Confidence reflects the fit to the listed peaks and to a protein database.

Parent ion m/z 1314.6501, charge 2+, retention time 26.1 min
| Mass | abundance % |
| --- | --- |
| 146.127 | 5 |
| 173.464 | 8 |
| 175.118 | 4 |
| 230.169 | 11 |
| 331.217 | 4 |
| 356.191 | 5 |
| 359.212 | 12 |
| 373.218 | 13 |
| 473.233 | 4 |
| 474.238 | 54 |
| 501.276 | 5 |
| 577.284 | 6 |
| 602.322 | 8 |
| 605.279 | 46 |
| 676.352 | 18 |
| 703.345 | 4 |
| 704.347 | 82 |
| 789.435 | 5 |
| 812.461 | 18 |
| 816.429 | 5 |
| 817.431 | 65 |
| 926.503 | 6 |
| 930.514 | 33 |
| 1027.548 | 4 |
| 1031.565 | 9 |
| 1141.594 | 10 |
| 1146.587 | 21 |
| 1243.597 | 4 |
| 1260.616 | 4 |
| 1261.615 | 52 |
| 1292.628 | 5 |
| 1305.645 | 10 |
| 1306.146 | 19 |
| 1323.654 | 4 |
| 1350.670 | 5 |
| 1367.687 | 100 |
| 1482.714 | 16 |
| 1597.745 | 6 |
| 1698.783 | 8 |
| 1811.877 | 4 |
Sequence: [+229.1629]-EDMVILTDDPENTNPITQPTR 99%
Elemental formula: C108[13C]4H183N28[15N]O41S; Calculated monoisotopic mass: 2627.2952 Da; Mass error: -3.6 ppm; Bond coverage: 17 of 20; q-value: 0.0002; Organism: Chaetomium thermophilum; Measured neutral mass: 2627.286 Da; Order taken from the database: P10-E11, P15-I16, P19-T20
Annotation:
y(1)+	175.118
y(3)+	373.218
y(4)+	501.276
y(5)+	602.322
y(7)+	812.461
y(8)+	926.503
y(9)+	1027.548
y(10)+	1141.594
y(12)+	1367.687
y(13)+	1482.714
y(14)+	1597.745
y(15)+	1698.783
y(16)+	1811.877
b(1)+	359.212
b(2)+	474.238
b(3)+	605.279
b(4)+	704.347
b(5)+	817.431
b(6)+	930.514
b(7)+	1031.565
b(8)+	1146.587
b(9)+	1261.615
y(3)-NH3+	356.191
y(12)-NH3+	1350.670
b(9)-H2O+	1243.597
a(1)+	331.217
a(3)+	577.284
a(4)+	676.352
a(5)+	789.435
p-H2O++	1305.645
p-NH3++	1306.146
whole tag	230.169

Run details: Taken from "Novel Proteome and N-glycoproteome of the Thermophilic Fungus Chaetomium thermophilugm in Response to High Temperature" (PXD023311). Organism of origin: Thermochaetoides thermophila. The sample: strain: CGMCC 3.17990; material: mycelium; medium: CCM medium; time: 3 days growth; temperature: 30, 50 and 55 °C mixed in one TMT set; fraction: 3. Protein cleavage by trypsin. The spectra come from Q Exactive Plus, and fragmentation was by HCD.